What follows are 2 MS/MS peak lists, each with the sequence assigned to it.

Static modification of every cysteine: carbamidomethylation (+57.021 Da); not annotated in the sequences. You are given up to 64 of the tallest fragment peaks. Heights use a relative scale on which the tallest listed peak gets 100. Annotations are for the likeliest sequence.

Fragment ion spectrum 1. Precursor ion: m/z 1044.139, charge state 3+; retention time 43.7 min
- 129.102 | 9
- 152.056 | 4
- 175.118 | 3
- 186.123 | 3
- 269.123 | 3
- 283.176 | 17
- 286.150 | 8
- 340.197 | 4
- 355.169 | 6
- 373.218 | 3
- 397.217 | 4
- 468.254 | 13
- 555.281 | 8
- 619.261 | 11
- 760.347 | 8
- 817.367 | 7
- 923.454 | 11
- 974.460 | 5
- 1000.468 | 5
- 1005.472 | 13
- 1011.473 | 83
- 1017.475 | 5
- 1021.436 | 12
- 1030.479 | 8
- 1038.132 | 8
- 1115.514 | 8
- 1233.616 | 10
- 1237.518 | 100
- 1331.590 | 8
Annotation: 175.118 (y1 +R); 1237.518 (y15); 619.261 (y15(2+)); 760.347 (y18(2+) +PGK); 817.367 (y20(2+) +GG); 1115.514 (y27(2+)); 286.150 (b2 +RE); 269.123 (b2-17); 355.169 (b3-98); 468.254 (b4-98); 974.460 (b9-98); 1011.473 (p-98(3+)); 1038.132 (p-18(3+)); 186.123 (internal GK); 283.176 (internal PGK); 340.197 (internal GPGK)
Best match: RES(ph)LTSFGNGPLSAGGPGKPGGGGGGSGSSSMSR (prob. 0.85)
Elemental formula: C123H201N42O50PS
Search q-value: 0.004
Source protein: Inositol 1,4,5-trisphosphate-gated calcium channel ITPR1 (ITPR1, Q14643)
Species: Homo sapiens

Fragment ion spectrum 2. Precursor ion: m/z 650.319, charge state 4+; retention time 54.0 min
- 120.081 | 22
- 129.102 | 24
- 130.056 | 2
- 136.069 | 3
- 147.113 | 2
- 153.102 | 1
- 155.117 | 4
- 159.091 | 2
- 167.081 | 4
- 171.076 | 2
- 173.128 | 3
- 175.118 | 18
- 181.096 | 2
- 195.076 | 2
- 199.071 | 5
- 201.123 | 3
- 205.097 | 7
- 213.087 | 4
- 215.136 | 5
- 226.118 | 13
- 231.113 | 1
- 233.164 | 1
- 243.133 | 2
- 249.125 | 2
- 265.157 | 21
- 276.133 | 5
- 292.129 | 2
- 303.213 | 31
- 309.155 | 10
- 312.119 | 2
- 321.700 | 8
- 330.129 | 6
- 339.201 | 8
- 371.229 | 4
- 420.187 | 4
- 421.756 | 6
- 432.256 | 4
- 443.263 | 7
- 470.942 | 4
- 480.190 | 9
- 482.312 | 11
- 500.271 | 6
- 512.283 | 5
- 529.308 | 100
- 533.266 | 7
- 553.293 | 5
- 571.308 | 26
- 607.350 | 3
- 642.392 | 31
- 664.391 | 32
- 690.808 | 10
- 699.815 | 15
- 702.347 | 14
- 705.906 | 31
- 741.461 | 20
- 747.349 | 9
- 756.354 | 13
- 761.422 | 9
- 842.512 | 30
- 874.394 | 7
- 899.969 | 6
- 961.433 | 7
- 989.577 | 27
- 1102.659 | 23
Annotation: 175.118 (y1 +R); 303.213 (y2 +K); 432.256 (y3 +E); 529.308 (y4 +P); 265.157 (y4(2+)); 642.392 (y5 +L); 321.700 (y5(2+)); 741.461 (y6 +V); 842.512 (y7 +T); 421.756 (y7(2+)); 989.577 (y8 +F); 1102.659 (y9 +L); 664.391 (y11(2+) +PQ); 443.263 (y11(3+)); 371.229 (b3 +KIE); 500.271 (b4 +E); 571.308 (b5 +A); 702.347 (b6 +M); 874.394 (b8 +DG); 961.433 (b9 +S); 512.283 (y4-17); 607.350 (y10-17(2+)); 705.906 (y12-98(2+)); 899.969 (y16-98(2+)); 553.293 (b5-18); 699.815 (b13-98(2+)); 756.354 (b14-98(2+)); 173.128 (internal TV-28); 201.123 (internal TV); 226.118 (internal PQ); 231.113 (internal FT-18); 243.133 (internal IE); 249.125 (internal FT); 312.119 (internal EEA-18); 330.129 (internal EEA); 339.201 (internal PQL); 120.081 (F immonium)
Best match: KIEEAMDGSET(ph)PQLFTVLPEKR (prob. 0.98)
Elemental formula: C110H181N28O40PS
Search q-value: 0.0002
Source protein: Splicing factor 3B subunit 2 (SF3B2, Q13435)
Species: Homo sapiens

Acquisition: Sample: Homo sapiens. Conditions of this sample: material: cancer cell line. Digest: trypsin. Instrument used: Q Exactive Plus.